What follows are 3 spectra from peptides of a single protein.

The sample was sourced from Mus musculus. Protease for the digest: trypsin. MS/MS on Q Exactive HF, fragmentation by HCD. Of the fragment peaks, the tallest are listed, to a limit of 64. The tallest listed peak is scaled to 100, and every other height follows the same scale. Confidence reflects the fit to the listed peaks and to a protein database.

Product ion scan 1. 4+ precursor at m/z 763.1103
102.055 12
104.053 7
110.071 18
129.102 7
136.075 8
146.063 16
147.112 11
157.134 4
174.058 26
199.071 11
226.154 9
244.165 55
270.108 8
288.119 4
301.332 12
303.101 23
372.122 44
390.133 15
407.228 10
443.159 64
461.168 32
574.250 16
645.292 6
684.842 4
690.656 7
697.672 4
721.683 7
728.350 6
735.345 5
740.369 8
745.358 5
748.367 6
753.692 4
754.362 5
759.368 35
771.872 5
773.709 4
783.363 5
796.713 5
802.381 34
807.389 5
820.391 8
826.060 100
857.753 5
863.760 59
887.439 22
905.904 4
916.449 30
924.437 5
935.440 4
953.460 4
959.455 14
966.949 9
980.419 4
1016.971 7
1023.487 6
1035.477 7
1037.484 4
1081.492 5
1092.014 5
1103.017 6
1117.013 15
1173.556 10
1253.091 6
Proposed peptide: [Acetyl]-MESAIAEGGASRFSASSGGGGSRGAPQHYPK
Confidence: 99%
Marked peaks:
mz,ion
147.112,y1
244.165,y2
407.228,y3
684.842,y14(2+)
728.350,y15(2+)
771.872,y16(2+)
807.389,y17(2+)
924.437,y19(2+)
697.672,y21(3+)
740.369,y23(3+)
759.368,y24(3+)
802.381,y25(3+)
826.060,y26(3+)
863.760,y27(3+)
887.439,y28(3+)
916.449,y29(3+)
959.455,y30(3+)
174.058,b1
303.101,b2
390.133,b3
461.168,b4
574.250,b5
645.292,b6
129.102,y1-18
226.154,y2-18
1037.484,y21-17(2+)
372.122,b3-18
443.159,b4-18
146.063,a1
270.108,internal-ESA-18
288.119,internal-ESA
102.055,E immonium
104.053,M immonium
110.071,H immonium
136.075,Y immonium

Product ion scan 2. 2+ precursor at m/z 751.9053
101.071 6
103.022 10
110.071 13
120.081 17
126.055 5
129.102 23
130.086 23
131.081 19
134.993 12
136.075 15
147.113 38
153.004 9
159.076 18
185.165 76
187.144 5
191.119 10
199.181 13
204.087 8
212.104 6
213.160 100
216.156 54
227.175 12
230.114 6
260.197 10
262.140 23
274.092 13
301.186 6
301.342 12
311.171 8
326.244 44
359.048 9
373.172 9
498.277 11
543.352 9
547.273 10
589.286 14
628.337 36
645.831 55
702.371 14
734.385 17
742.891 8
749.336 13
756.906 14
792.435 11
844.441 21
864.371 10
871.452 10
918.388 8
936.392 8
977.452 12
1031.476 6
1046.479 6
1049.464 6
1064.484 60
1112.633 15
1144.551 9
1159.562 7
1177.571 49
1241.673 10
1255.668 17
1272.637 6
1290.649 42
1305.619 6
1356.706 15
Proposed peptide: VIILSLDRSDEDK
Confidence: 99%
Marked peaks:
mz,ion
147.113,y1
262.140,y2
749.336,y6
864.371,y7
977.452,y8
1064.484,y9
1177.571,y10
589.286,y10(2+)
1290.649,y11
645.831,y11(2+)
702.371,y12(2+)
213.160,b2
326.244,b3
1112.633,b10
1241.673,b11
1356.706,b12
129.102,y1-18
130.086,y1-17
373.172,y3-18
1046.479,y9-18
1159.562,y10-18
1272.637,y11-18
185.165,a2
199.181,internal-II-28
227.175,internal-II

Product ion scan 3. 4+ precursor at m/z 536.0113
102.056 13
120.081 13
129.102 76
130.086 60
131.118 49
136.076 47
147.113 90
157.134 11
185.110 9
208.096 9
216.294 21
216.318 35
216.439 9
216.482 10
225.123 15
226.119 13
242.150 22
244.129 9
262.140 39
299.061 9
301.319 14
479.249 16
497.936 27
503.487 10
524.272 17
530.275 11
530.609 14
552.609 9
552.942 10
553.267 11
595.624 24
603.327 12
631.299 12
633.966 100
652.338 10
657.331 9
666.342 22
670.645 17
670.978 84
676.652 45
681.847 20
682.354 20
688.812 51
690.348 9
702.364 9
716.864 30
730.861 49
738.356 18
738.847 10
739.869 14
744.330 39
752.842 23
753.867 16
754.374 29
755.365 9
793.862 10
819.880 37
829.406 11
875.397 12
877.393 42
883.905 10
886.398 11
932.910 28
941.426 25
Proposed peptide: LQDEFENRTRNVDVYDK
Confidence: 99%
Marked peaks:
mz,ion
147.113,y1
262.140,y2
524.272,y4
552.609,y13(3+)
595.624,y14(3+)
633.966,y15(3+)
676.652,y16(3+)
242.150,b2
129.102,y1-18
130.086,y1-17
244.129,y2-18
681.847,y11-17(2+)
225.123,b2-17
102.056,E immonium
120.081,F immonium
136.076,Y immonium
552.942,y13(3+) M+1
682.354,y11-17(2+) M+1

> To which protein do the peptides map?
Eukaryotic translation initiation factor 4 gamma 2 (Eif4g2, Q62448).

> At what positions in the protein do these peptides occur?
MESAIAEGGASRFSASSGGGGSRGAPQHYPK (1-31), LQDEFENRTRNVDVYDK (171-187), VIILSLDRSDEDK (584-596).

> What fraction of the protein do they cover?
61 of 906 residues; coverage 7%.